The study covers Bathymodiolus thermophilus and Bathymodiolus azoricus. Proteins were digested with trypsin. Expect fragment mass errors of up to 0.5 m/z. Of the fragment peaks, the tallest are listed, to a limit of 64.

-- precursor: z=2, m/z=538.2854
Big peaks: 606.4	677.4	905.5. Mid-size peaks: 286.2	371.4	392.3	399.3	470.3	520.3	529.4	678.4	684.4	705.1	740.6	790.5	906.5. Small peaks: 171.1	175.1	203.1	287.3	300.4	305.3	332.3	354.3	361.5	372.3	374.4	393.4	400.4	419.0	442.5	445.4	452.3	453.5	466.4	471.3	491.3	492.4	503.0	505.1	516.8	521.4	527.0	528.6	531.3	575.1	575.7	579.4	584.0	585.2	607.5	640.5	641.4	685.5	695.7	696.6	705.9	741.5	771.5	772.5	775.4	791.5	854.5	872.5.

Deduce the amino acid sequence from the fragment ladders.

Precursor: m/z 538.2854; charge: 2+; neutral mass: 1074.556 Da.

Reading from the C-terminal end, the y series starts at water plus a proton (19.018):
y(n) 305.3: +286.3 = an unassigned stretch
y(n) 392.3: +87.0 = S
y(n) 491.3: +99.0 = V
y(n) 606.4: +115.1 = D
y(n) 677.4: +71.0 = A
y(n) 790.5: +113.1 = L/I
y(n) 905.5: +115.0 = D
Gap between the last y ion and the whole peptide (MH+): 170.1 = a gap consistent with A + V, or G + L/I

b ions read from the N-terminal end; the starting point is a proton (1.007):
b2 171.1: +170.1 = a gap consistent with A + V, or G + L/I
b3 286.2: +115.1 = D
b4 399.3: +113.1 = L/I
b5 470.3: +71.0 = A
b7 684.4: +214.1 = a gap consistent with D + V, or L/I + T
b8 771.5: +87.1 = S
b9 872.5: +101.0 = T
Between the last b ion and the whole peptide (MH+ - H2O): 185.1 = a gap consistent with A + N, or G + K/Q

Putting the steps together: <170.1>DLADVST<185.1>. This is not a full sequence. L is written for L/I.

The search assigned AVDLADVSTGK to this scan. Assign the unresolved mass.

170.1: AV, 170.106 by calculation
185.1: GK, 185.116 by calculation
Total: 1074.556 Da calculated, 1074.556 Da from the precursor.

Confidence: 99%
Explained peaks: y3 at 305.3, y4 at 392.3, y5 at 491.3, y6 at 606.4, y7 at 677.4, y8 at 790.5, y9 at 905.5, b2 at 171.1, b3 at 286.2, b4 at 399.3, b5 at 470.3, b7 at 684.4, b8 at 771.5, b9 at 872.5, b5-18 at 452.3, b9-18 at 854.5, a4 at 371.4, precursor-18^2+ at 529.4, y4 isotope at 393.4, b4 isotope at 400.4, b5 isotope at 471.3, y5 isotope at 492.4, y6 isotope at 607.5, y7 isotope at 678.4, b7 isotope at 685.5, y8 isotope at 791.5, y9 isotope at 906.5